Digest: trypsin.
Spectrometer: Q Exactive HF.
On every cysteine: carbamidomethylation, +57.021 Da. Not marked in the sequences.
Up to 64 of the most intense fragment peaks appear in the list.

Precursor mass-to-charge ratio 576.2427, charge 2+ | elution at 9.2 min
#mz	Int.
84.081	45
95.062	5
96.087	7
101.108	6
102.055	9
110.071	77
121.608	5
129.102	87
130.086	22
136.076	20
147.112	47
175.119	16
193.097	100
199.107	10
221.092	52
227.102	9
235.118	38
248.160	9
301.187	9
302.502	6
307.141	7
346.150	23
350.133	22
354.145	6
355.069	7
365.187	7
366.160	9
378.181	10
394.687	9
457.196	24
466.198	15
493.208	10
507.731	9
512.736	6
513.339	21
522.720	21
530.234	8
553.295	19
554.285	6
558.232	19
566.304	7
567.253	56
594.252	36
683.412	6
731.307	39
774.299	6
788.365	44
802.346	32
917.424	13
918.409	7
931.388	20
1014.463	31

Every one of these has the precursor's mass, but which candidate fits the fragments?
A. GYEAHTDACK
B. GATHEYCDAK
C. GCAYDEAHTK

Candidate A, GYEAHTDACK. Looking at matched b and y ions, we get 14 for A, 2 for B and 2 for C.

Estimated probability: 0.99
Peak identities: 193.097 a2, 129.102 y1-18, 110.071 imm H, 221.092 b2, 147.112 y1, 84.081 imm K-17, 731.307 y6, 594.252 y5, 802.346 y7, 457.196 y8-18(2+), 130.086 y1-17, 350.133 b3, 136.076 imm Y, 931.388 y8, 558.232 b5, 466.198 y8(2+), 493.208 y4, 378.181 y3, 102.055 imm E, 366.160 y6(2+), 530.234 a5, 307.141 y2, 774.299 b7, 101.108 imm K